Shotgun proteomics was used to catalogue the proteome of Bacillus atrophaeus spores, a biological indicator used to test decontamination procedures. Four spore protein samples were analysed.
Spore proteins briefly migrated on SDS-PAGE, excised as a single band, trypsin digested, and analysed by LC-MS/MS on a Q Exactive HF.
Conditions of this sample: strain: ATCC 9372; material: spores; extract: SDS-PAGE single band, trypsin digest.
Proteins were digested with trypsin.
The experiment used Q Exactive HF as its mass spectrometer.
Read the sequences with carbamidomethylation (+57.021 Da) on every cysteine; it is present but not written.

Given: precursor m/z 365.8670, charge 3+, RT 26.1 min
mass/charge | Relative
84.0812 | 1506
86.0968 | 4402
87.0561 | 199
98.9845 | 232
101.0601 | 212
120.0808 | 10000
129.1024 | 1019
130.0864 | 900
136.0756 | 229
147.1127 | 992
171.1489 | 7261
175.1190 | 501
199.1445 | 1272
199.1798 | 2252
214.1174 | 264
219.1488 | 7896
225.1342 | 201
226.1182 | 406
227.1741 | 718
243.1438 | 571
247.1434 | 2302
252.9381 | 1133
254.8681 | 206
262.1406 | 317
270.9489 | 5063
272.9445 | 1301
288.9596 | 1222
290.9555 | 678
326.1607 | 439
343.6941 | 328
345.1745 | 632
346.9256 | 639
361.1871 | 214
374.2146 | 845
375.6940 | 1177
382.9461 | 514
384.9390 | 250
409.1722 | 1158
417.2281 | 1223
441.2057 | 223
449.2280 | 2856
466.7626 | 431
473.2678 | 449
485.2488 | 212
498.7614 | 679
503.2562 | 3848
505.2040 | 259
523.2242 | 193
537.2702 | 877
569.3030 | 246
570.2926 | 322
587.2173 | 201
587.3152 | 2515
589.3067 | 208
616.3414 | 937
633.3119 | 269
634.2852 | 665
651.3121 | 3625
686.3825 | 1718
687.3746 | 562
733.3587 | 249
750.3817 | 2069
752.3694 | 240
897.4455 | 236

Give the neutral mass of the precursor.
In daltons, 1094.579, from (m/z − 1.00728) × 3.

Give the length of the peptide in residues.
A total of 9 residues.

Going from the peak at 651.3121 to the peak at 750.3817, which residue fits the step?
Peak-to-peak difference 99.0696; matches valine (V), residue mass 99.0684.

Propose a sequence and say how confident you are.
1) VVFVNKM[Oxidation]DK, probability 0.99

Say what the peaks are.
imm(F) = 120.0808, internal-VF-CO = 219.1488, a2 = 171.1489, y5 = 651.3121, y7 2+ = 449.2280, y5-CH4SO = 587.3152, internal-VF = 247.1434, y6 = 750.3817, y6-CH4SO = 686.3825, imm(K-NH3) = 84.0812, b2 = 199.1445, y7-CH4SO 2+ = 417.2281, y6 2+ = 375.6940, y3 = 409.1722, y1-H2O = 129.1024, y1 = 147.1127, y1-NH3 = 130.0864, y4 = 537.2702, y8 2+ = 498.7614, y5-NH3 = 634.2852, y3-CH4SO = 345.1745, internal-NK = 243.1438, y4-CH4SO = 473.2678, y5 2+ = 326.1607, y8-CH4SO 2+ = 466.7626, y6-CH4SO 2+ = 343.6941, y2 = 262.1406, internal-VN = 214.1174, internal-NKM[Oxidation]D = 505.2040, y6-NH3 = 733.3587, y7 = 897.4455, internal-FVN = 361.1871, imm(N) = 87.0561

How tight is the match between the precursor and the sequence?
Theoretical m/z 365.8671; mass error -0.2 ppm.

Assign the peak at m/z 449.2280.
m/z: 449.2280 | Ion: y7 2+ | Description: the last 7 residues (FVNKMDK), charge 2+

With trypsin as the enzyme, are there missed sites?
The peptide has 1, after K6.

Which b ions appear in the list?
b2.